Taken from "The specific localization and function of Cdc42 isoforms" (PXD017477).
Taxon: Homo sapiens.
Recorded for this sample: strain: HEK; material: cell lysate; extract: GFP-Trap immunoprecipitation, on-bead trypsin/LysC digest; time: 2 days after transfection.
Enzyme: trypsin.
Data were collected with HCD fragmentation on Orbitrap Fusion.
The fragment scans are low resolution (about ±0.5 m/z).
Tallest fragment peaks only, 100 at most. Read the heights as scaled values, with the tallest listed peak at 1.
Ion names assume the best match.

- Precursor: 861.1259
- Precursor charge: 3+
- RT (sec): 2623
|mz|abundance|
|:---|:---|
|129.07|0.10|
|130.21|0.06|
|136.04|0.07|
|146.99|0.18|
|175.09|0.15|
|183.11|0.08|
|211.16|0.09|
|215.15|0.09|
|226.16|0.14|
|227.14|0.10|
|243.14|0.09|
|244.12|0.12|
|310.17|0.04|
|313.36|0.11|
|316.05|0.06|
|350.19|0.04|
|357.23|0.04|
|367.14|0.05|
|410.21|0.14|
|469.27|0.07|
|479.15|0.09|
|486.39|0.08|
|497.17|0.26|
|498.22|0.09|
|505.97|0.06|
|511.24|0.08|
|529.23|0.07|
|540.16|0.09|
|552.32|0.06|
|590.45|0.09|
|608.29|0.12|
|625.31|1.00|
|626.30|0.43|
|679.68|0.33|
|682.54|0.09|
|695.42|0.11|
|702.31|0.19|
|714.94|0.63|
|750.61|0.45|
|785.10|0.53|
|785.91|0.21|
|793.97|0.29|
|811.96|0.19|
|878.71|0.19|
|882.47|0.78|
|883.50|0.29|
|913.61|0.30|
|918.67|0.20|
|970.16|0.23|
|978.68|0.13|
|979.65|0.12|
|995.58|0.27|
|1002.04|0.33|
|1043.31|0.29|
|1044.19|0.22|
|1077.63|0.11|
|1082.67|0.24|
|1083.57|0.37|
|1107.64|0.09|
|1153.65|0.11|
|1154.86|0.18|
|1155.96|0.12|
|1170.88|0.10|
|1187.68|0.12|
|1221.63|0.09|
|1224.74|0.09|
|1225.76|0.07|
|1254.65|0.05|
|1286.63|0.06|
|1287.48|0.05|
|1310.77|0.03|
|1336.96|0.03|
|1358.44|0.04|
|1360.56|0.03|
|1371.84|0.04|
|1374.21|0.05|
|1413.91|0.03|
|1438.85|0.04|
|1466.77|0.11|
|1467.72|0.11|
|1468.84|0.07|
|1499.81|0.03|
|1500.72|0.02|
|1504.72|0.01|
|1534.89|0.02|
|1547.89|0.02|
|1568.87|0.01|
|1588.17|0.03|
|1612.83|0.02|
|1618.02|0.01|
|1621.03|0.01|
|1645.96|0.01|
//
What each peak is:
m/z 625.31: y7
m/z 882.47: y10
m/z 714.94: b15++
m/z 785.10: b17-H2O++
m/z 750.61: b16++
m/z 626.30: y7 M+1
m/z 679.68: b14++
m/z 913.61: b20-H2O++
m/z 793.97: b17++
m/z 1043.31: y23++
m/z 883.50: y10 M+1
m/z 995.58: y11
m/z 497.17: b5
m/z 1082.67: y12
m/z 970.16: b21-H2O++
m/z 175.09: y1
m/z 410.21: b4
m/z 608.29: y7-NH3 or b12++
m/z 695.42: b7
m/z 313.36: y7++
m/z 1153.65: y13
m/z 1077.63: y24-H2O++
m/z 479.15: b5-H2O
m/z 1224.74: y14
m/z 498.22: b5 M+1
m/z 511.24: y6-NH3
m/z 469.27: a5
m/z 1225.76: y14 M+1
m/z 1286.63: b13
m/z 1287.48: b13 M+1
m/z 357.23: y4-NH3
m/z 1499.81: b16
m/z 1500.72: b16 M+1
Plausible peptides:
#1 GSQHSPTRPPVAAAAASLGSLPGPGAAR (high, 99%)
PTMs: none
Monoisotopic mass: 2580.3521 Da
Mass error: +1.5 ppm
Matched intensity: 59%
Bonds covered: 11 of 27
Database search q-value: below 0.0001
Organism: Homo sapiens
Order taken from the database: G1-H4, P6-T7, R8-A13, G19-L21, P22-A27